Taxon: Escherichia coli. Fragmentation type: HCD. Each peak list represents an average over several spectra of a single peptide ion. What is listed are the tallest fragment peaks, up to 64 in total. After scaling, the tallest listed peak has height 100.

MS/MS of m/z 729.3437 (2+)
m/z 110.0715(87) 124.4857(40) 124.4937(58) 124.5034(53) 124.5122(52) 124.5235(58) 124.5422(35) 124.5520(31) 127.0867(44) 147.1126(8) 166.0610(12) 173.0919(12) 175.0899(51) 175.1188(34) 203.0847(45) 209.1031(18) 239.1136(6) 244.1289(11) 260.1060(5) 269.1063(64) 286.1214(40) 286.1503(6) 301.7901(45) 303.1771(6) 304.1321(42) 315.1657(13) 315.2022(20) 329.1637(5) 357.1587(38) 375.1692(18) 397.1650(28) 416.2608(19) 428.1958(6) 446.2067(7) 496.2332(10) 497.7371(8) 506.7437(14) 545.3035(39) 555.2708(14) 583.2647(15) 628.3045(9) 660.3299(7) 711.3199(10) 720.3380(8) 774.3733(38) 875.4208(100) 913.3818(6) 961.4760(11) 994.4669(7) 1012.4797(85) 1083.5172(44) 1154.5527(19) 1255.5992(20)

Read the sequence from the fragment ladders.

Neutral precursor mass: 1456.673 Da, from m/z 729.3437 at charge 2+.

y ions: C-terminus first, starting mass water plus a proton (19.018):
y1 175.1188: +156.1010 = R
y2 303.1771: +128.0583 = Q
y3 416.2608: +113.0837 = L/I
y4 545.3035: +129.0427 = E
y5 660.3299: +115.0264 = D
y6 774.3733: +114.0434 = N
y7 875.4208: +101.0475 = T
y8 1012.4797: +137.0589 = H
y9 1083.5172: +71.0375 = A
y10 1154.5527: +71.0355 = A
y11 1255.5992: +101.0465 = T
Taking the last y ion from MH+ leaves 202.08 = maybe A + M, or C + V, or T + T; order not shown

Start at 1.007 (a proton) and follow the b series from the N-terminus:
b2 203.0847: +202.0774 = maybe A + M, or C + V, or D + S, or T + T; order not shown
b3 304.1321: +101.0474 = T
b4 375.1692: +71.0371 = A
b5 446.2067: +71.0375 = A
b6 583.2647: +137.0580 = H
b ion 913.3818: +330.1171 = a gap that this step does not resolve

These steps get as far as <gap 202.0774>TAAHTNDELQR, leaving the gaps open. Any L could be I.

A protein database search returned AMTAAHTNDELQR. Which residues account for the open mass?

The gap of 202.0774 is AM, calculated 202.078.
Calculated mass 1456.673 Da; observed 1456.673 Da.

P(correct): 99%
Annotation:
175.1188	y1 +R
303.1771	y2 +Q
416.2608	y3 +L
545.3035	y4 +E
660.3299	y5 +D
774.3733	y6 +N
875.4208	y7 +T
1012.4797	y8 +H
506.7437	y8++
1083.5172	y9 +A
1154.5527	y10 +A
1255.5992	y11 +T
628.3045	y11++
203.0847	b2 +AM
304.1321	b3 +T
375.1692	b4 +A
446.2067	b5 +A
583.2647	b6 +H
913.3818	b9 +TND
286.1503	y2-NH3
994.4669	y8-H2O
497.7371	y8-H2O++
286.1214	b3-H2O
357.1587	b4-H2O
428.1958	b5-H2O
175.0899	a2
555.2708	a6
720.3380	precursor-H2O++
173.0919	int(TA)
209.1031	int(AH)
239.1136	int(HT)
244.1289	int(TAA)
110.0715	imm. H